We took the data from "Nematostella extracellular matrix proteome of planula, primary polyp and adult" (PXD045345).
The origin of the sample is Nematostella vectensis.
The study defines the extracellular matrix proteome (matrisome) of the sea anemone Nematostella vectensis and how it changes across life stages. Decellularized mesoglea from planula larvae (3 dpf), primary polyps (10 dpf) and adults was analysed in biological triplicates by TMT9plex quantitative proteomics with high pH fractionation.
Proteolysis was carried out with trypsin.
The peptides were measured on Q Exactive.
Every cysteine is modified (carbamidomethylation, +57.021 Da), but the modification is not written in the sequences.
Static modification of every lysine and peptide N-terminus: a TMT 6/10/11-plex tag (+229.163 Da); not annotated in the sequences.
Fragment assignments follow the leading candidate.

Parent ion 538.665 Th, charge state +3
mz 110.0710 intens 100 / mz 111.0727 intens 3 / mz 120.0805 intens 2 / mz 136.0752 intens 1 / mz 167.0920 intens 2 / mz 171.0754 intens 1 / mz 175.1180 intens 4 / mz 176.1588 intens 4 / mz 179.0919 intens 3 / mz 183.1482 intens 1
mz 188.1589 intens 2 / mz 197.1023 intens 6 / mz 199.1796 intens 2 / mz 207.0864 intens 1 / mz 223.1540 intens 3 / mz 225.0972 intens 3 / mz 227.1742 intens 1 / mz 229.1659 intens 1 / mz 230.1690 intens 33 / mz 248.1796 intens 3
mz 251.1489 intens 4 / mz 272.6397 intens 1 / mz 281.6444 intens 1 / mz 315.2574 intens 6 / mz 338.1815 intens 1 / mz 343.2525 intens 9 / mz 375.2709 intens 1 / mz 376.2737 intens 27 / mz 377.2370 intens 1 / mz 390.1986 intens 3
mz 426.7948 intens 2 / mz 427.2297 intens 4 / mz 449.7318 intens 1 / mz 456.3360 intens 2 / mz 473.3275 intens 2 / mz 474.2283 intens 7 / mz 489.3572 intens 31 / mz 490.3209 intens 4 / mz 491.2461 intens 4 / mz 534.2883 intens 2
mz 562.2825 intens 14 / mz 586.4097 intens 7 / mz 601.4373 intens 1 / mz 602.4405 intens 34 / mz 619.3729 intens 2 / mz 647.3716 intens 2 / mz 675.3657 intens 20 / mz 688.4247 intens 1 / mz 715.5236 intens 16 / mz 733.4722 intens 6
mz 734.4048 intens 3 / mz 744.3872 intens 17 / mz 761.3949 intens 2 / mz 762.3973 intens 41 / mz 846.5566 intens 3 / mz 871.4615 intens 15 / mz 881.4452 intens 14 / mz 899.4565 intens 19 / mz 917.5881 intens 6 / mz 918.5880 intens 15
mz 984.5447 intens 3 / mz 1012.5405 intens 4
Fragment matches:
| m/z | ion |
|---|---|
| 376.2737 | y(1) +K |
| 489.3572 | y(2) +L |
| 602.4405 | y(3) +L |
| 715.5236 | y(4) +L |
| 426.7948 | y(5)++ +H |
| 390.1986 | b(1) +C |
| 491.2461 | b(2) +T |
| 562.2825 | b(3) +A |
| 675.3657 | b(4) +L |
| 762.3973 | b(5) +S |
| 899.4565 | b(6) +H |
| 1012.5405 | b(7) +L |
| 744.3872 | b(5)-H2O |
| 881.4452 | b(6)-H2O |
| 534.2883 | a(3) |
| 647.3716 | a(4) |
| 734.4048 | a(5) |
| 871.4615 | a(6) |
| 984.5447 | a(7) |
| 197.1023 | SH-CO internal |
| 199.1796 | LL-CO internal |
| 207.0864 | SH-H2O internal |
| 223.1540 | HL-CO internal |
| 225.0972 | SH internal |
| 227.1742 | LL internal |
| 251.1489 | HL internal |
| 338.1815 | LSH internal |
| 110.0710 | imm(H) |
| 230.1690 | intact tag |
| 111.0727 | imm(H) iso1 |
Match: CTALSHLLLK
Assignment confidence: firm
Modified residues: only the fixed ones
Calculated mass: 1612.9740 Da
Share of listed intensity explained: 80%
Backbone bonds with an ion: 9 of 9
Measured neutral mass: 1612.973 Da
Order not fixed by the main ion series: none